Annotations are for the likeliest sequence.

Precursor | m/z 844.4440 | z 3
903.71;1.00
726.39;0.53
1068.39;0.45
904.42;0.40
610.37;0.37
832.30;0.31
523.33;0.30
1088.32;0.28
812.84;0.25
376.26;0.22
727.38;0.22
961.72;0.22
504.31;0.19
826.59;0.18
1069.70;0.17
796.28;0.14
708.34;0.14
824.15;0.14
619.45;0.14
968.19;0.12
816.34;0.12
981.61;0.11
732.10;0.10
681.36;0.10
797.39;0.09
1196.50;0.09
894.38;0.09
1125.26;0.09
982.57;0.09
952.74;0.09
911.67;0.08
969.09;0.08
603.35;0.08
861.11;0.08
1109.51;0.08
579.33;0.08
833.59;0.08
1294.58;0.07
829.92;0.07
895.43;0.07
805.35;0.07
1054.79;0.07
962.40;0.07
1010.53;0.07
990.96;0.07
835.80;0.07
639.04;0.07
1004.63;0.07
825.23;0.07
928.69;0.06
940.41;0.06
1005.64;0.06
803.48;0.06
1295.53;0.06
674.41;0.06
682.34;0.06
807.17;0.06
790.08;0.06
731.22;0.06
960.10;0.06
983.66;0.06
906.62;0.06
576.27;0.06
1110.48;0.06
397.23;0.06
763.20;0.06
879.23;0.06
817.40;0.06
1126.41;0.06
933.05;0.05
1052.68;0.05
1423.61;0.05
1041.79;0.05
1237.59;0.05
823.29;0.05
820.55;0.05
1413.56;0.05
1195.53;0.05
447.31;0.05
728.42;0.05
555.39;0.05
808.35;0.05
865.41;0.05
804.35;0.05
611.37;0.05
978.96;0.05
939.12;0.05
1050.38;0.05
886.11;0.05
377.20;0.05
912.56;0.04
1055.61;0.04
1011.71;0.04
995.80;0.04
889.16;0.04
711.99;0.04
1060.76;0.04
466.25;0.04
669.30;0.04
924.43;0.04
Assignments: 376.26 y1 | 523.33 y2 | 610.37 y3 | 681.36 y4 | 924.43 y6 | 981.61 y7 | 1109.51 y8 | 1237.59 y9 | 619.45 y9++ | 903.71 y15++ | 968.19 y16++ | 1068.39 y18++ | 397.23 b4 | 726.39 b7 | 504.31 b10++ | 1195.53 b12 | 961.72 b19++ | 466.25 b5-H2O | 579.33 b6-H2O | 708.34 b7-H2O | 952.74 b19-H2O++ | 1069.70 b21-H2O++ | 377.20 y1 isotope | 611.37 y3 isotope | 727.38 b7 isotope | 982.57 y7 isotope | 1110.48 y8 isotope
Candidates:
#1 SPVISIEPPSSTVQQGQDASFK(tmt) | 99%
Modifications: a TMT 6/10/11-plex tag on K22
Elemental formula: C108[13C]4H180N27[15N]O38
Theoretical neutral mass: 2530.3118 Da
Precursor error: -0.6 ppm
Share of listed intensity explained: 46%
Bond coverage: 13 of 21
From protein: Basement membrane-specific heparan sulfate proteoglycan core protein (Hspg2, Q05793)
Position in protein: 2343-2364
Organism: Mus musculus
Neutral mass: 2530.310 Da

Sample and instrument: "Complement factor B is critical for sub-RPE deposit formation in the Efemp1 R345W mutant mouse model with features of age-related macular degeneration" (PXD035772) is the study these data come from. Taxonomy: Mus musculus. Whole eyes minus lens; reduction, alkylation, ethanol-chloroform precipitation, trypsin digestion, TMT11 labelling, pooled, high-pH reversed-phase fractionation into 12 fractions, SPS-MS3 on Orbitrap Fusion Lumos. The protein sample was treated with trypsin for digestion. The measurements used Orbitrap Fusion Lumos as the mass spectrometer and CID for fragmentation. Low-resolution MS/MS; allow 0.5 m/z on fragment masses.